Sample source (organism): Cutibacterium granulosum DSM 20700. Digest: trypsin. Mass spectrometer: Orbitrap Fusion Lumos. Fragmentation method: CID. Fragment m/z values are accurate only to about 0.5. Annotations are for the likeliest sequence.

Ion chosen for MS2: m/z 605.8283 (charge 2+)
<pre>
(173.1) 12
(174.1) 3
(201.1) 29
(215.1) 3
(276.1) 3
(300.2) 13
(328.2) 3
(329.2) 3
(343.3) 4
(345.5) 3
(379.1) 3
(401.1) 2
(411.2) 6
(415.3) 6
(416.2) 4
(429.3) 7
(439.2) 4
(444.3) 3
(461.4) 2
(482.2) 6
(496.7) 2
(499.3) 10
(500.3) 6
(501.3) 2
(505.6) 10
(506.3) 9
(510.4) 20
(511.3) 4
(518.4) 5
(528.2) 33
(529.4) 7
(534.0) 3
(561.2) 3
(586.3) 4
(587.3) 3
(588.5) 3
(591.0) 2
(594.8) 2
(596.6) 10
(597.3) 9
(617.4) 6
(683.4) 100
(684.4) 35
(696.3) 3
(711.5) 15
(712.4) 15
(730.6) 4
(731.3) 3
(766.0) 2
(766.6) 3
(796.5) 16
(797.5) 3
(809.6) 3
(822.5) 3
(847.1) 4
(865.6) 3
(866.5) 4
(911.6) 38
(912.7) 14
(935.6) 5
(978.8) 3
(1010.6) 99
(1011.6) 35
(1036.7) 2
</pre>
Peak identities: y5 683.4, y8 1010.6, y7 911.6, y5 M+1 684.4, y8 M+1 1011.6, b5 528.2, b2 201.1, b5-H2O 510.4, y6 796.5, y7 M+1 912.7, b3 300.2, a2 173.1, p-H2O²⁺ 596.6, y8²⁺ 505.6, b5 M+1 529.4, b4 415.3, b8 935.6, b5-H2O M+1 511.3, y3 439.2, y4 586.3, y6 M+1 797.5, b9 1036.7
Possible sequences:
1. TVVDLPFYTR, probability 99%
Modifications: none
Formula: C57H87N13O16
Theoretical neutral mass: 1209.6394 Da
Matched intensity: 73%
Cleavages seen: 8 of 9
Protein match: Aminomethyltransferase (gcvT, U1FAV6)
Cleavage: one end was not made by the enzyme
Stretches of unproven order: T1-V2